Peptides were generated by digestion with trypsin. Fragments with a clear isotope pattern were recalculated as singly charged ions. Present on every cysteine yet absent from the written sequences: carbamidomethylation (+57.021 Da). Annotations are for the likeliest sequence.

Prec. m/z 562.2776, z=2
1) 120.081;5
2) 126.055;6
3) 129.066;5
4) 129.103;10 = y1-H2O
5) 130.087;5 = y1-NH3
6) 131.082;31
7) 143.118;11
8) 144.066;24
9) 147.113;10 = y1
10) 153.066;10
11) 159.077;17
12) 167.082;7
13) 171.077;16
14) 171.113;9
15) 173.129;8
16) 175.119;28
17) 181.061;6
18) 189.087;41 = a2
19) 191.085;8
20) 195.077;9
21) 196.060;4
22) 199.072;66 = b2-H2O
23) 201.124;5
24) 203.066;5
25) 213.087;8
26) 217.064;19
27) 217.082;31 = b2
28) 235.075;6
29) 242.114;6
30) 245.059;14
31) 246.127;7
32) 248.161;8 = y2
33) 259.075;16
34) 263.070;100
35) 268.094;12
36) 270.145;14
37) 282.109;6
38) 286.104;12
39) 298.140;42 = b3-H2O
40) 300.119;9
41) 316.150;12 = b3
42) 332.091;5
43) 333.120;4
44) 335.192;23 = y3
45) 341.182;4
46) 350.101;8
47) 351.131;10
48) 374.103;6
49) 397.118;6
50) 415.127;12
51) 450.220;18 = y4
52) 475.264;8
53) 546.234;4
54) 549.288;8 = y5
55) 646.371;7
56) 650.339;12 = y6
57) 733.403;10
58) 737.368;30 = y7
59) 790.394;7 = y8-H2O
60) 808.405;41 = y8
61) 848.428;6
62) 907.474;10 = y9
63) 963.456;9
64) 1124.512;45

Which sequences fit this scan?
DTVASTVDSTK [highly likely]; else DTVASTVDTSK [less likely]
The evidence is split between these peptides.

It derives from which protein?
SFRICE_000701 (SFRICE_000701, A0A2H1VSN4, Spodoptera frugiperda), residues 26 to 36; number of other genes with the same peptide: 2.

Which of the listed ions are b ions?
b2 and b3.

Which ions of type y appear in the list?
y1, y2, y3, y4, y5, y6, y7, y8 and y9.